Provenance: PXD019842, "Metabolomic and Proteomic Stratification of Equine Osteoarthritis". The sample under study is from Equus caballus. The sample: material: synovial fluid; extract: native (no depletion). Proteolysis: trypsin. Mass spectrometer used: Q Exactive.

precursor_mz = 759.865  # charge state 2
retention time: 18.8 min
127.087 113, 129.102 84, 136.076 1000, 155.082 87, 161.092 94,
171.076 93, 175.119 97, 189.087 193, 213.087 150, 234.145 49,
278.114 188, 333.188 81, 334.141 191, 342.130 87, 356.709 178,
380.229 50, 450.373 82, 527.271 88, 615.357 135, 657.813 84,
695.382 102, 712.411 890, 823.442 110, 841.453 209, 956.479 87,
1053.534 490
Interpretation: TSYNPDEPPK[Carbamidomethyl]TGR [favoured]
Neutral mass: 1517.715 Da
Peak labels: 136.08: Y immonium | 712.41: y6 | 1053.53: y9 | 841.45: y7 | 189.09: b2 | 334.14: b3-H2O | 278.11: int YN | 356.71: y6++ | 213.09: int PD | 615.36: y5 | 823.44: y7-H2O | 695.38: y6-NH3 | 175.12: y1 | 161.09: a2 | 171.08: b2-H2O | 527.27: y9++ | 956.48: y8 | 342.13: int PDE | 333.19: y3 | 380.23: int PPK[Carbamidomethyl]